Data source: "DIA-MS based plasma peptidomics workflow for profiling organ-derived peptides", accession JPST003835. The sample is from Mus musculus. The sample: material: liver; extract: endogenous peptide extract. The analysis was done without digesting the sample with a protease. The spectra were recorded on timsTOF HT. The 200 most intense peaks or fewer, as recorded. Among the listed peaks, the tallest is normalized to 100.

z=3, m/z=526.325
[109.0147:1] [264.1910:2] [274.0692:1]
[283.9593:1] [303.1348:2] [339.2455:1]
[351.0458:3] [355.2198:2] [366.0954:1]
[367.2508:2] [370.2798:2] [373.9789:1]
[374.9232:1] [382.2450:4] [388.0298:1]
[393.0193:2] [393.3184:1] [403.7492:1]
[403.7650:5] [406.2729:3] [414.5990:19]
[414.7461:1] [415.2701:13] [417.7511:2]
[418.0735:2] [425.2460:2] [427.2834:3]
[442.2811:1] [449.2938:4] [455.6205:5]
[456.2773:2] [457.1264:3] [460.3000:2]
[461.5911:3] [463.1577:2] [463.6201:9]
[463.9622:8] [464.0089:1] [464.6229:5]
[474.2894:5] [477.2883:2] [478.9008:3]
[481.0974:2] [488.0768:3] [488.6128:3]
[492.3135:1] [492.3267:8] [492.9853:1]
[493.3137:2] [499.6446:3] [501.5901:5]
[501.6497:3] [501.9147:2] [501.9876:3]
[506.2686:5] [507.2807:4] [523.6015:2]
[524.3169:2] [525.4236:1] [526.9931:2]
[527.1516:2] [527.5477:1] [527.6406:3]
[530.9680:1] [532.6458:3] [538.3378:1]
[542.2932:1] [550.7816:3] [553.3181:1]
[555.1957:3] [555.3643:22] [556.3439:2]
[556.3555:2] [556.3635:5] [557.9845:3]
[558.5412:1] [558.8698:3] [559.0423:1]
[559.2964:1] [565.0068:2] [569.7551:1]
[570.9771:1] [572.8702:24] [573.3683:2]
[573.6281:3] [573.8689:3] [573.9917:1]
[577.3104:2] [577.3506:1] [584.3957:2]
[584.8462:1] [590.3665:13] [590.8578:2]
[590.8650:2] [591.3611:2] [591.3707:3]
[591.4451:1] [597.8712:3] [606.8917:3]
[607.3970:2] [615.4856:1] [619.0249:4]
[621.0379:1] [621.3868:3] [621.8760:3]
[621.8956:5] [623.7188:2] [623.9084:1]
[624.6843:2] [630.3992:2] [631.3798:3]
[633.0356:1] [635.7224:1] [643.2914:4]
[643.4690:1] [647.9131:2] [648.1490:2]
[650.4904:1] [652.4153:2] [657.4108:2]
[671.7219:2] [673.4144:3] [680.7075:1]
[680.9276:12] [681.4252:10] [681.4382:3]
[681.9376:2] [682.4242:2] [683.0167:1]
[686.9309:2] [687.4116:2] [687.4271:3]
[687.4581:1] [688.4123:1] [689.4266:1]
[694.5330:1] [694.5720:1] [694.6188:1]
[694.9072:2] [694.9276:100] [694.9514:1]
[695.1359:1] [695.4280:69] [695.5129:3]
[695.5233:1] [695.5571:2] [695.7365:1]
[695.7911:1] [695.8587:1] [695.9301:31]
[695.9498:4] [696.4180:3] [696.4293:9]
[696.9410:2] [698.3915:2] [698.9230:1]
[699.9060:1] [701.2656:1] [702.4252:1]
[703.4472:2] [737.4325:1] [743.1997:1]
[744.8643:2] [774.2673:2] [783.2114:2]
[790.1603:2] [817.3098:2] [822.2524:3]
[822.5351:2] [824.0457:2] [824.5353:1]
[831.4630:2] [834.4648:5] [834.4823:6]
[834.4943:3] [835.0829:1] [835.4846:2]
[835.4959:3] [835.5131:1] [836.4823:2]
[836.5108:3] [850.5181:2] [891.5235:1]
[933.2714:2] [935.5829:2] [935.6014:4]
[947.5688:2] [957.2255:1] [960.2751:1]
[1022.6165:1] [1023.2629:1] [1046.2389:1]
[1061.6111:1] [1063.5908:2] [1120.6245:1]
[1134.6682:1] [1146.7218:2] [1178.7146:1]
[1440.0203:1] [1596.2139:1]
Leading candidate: KKQGIPGPKPLPFLG, probability 90%
Formula: C76H125N19O17; Matched intensity: 35%
Assigned peaks: 355.22 (b7^2), 367.25 (b3-H2O), 403.75 (b8^2), 425.25 (b4-NH3), 442.28 (b4), 538.34 (b5-NH3), 555.36 (b5), 556.36 (b5 iso1), 572.87 (b11^2), 573.37 (b11^2 iso1), 573.87 (b11^2 iso2), 590.37 (internal PGPKPL), 621.39 (b12^2), 652.42 (b6), 694.93 (b13^2), 695.43 (b13^2 iso1), 1022.62 (y10)